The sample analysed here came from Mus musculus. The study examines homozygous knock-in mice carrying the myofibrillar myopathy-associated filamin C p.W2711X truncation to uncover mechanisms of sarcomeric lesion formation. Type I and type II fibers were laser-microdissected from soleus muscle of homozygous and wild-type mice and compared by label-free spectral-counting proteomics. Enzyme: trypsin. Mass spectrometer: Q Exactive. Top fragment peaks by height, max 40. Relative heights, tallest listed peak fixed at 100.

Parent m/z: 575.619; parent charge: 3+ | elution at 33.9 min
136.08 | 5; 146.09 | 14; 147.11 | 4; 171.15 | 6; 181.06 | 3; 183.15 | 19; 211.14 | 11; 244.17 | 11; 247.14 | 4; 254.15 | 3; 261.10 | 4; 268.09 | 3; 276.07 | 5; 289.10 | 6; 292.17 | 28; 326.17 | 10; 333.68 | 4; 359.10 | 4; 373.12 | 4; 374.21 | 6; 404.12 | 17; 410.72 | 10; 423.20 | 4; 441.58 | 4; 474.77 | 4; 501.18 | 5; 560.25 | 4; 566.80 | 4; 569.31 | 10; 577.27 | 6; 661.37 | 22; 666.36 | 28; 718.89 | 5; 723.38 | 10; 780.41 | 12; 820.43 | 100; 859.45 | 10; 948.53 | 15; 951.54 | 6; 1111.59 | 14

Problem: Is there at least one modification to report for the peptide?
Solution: Yes, the peptide has carbamidomethylation on the N-terminus and carbamidomethylation on C2.

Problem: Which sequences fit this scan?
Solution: [+57.0215]-AC[+57.0215]DPIYKPGPPNNPK
Chance of being right: 0.90

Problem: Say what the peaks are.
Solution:
y8 820.43
int. YK 292.17
y6 666.36
y12^2 661.37
int. PI-CO 183.15
b3 404.12
y9 948.53
y10 1111.59
int. PI 211.14
y2 244.17
y8^2 410.72
y7 723.38
int. DPI 326.17
y5 569.31
int. PGPPNN 577.27
b2 289.10
int. PIY 374.21
int. C[+57.0215]D 276.07
b4 501.18
Y immonium 136.08
y13^2 718.89
y6^2 333.68
int. PPNN 423.20
a2 261.10
y9^2 474.77
int. C[+57.0215]DP 373.12
y1 147.11